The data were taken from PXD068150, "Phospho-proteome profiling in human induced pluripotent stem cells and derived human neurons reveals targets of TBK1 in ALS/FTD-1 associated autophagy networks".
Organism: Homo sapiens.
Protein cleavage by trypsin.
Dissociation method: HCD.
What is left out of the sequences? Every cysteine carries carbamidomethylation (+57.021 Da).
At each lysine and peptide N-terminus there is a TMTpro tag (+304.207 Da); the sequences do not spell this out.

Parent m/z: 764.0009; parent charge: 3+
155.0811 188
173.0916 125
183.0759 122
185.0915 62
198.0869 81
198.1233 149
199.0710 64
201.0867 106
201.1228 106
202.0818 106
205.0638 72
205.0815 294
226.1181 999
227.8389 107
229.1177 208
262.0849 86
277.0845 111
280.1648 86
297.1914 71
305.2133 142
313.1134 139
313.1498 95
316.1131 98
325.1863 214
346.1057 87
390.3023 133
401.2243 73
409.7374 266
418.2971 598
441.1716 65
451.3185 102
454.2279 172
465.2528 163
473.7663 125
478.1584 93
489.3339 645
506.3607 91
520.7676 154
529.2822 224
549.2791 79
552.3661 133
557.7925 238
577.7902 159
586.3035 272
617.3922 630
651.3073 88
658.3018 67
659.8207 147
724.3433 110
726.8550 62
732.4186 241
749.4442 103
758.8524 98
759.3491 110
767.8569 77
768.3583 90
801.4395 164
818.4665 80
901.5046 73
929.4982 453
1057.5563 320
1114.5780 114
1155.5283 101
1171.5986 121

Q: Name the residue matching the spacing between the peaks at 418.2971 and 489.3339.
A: The peaks are 71.0368 apart, matching alanine (A) with residue mass 71.0371.

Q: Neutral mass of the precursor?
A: 2288.981 Da, from (m/z − 1.00728) × 3.

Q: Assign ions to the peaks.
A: 205.0815: y2 +AD, 658.3018: y6, 418.2971: b1 +L, 489.3339: b2 +A, 617.3922: b3 +Q, 732.4186: b4 +D, 1155.5283: b7 +S[Phospho]QQ, 316.1131: y3-H2O, 801.4395: b5-H3PO4, 929.4982: b6-H3PO4, 1057.5563: b7-H3PO4, 1114.5780: b8-H3PO4, 1171.5986: b9-H3PO4, 390.3023: a1, 262.0849: int GGM[Oxidation], 313.1498: int SPQ, 325.1863: int PQV, 454.2279: int PQVE, 305.2133: intact tag

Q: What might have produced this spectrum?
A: LAQDS[Phospho]QQGGM[Oxidation]ESPQVEAD
Est. probability: 99%

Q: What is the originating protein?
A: DNA (cytosine-5)-methyltransferase 3B (DNMT3B, Q9UBC3), residues 191 to 208.

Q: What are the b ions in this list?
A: b1, b2, b3, b4 and b7.

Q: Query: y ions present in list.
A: y2 and y6.